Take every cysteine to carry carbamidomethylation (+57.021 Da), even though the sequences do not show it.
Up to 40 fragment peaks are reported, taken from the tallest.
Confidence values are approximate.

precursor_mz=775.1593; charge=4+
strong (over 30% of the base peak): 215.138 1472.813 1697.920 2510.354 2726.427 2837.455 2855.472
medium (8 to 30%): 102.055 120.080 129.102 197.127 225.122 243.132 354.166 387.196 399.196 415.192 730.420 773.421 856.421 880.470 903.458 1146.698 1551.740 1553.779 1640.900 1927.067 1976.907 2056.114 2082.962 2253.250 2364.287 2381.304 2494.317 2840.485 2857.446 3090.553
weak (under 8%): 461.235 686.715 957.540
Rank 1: EIESEEQNLVTKGPAPLGTFQVTTPQRK (very likely, 90%)
Modified residues: none; Elemental formula: C135H221N37O46; Backbone bonds with an ion: 12 of 27; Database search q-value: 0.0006; Protein: Delta(14)-sterol reductase LBR (Lbr, Q3U9G9); Position in protein: 189-216; Organism: Mus musculus; Observed mass: 3096.608 Da
Peak assignments:
* 102.06 = a1+
* 120.08 = immonium F
* 129.10 = y1-H2O+
* 215.14 = a2+
* 225.12 = b2-H2O+
* 243.13 = b2+
* 354.17 = b3-H2O+
* 730.42 = y6+
* 880.47 = y24+++
* 957.54 = y8+
* 1472.81 = y13+
* 1640.90 = y15+
* 1697.92 = y16+
* 1927.07 = y18+
* 2253.25 = y21+
* 2364.29 = y22-NH3+
* 2381.30 = y22+
* 2510.35 = y23+
* 2726.43 = y25+
* 2837.46 = y26-H2O+
* 2855.47 = y26+

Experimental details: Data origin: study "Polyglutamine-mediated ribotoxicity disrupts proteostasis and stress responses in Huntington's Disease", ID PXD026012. Organisms in this study: Homo sapiens and Mus musculus. Sample conditions: method: HCD, Orbitrap MS/MS peak list (MaxQuant). Digestion: trypsin. The peak lists were processed by MaxQuant, which moves fragments of known charge to their 1+ m/z.